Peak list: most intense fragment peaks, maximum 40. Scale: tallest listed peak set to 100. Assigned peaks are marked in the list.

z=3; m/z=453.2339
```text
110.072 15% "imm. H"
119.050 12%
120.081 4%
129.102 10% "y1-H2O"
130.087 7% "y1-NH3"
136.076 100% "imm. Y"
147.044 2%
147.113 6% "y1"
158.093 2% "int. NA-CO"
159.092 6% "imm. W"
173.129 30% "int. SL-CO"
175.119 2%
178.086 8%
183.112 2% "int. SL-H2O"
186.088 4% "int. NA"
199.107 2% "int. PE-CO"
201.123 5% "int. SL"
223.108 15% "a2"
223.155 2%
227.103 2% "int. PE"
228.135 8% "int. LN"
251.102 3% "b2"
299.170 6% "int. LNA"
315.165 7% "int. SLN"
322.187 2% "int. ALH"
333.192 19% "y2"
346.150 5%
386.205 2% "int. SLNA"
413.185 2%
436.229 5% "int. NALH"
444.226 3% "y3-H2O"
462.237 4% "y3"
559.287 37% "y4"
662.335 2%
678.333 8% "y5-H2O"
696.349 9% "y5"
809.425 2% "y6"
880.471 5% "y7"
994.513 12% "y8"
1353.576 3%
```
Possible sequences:
  YSLNALHPEWK | 0.99
Modified residues: none
Chemical formula: C64H92N16O17
Precursor error: -2.0 ppm
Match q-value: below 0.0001

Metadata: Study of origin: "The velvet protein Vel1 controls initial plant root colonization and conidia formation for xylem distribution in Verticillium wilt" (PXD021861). The biological material was derived from Verticillium dahliae JR2. Enzymatic digestion was performed using trypsin. Analysis was carried out on Q Exactive HF. Charge deconvolution was applied to those fragments whose charge was readable.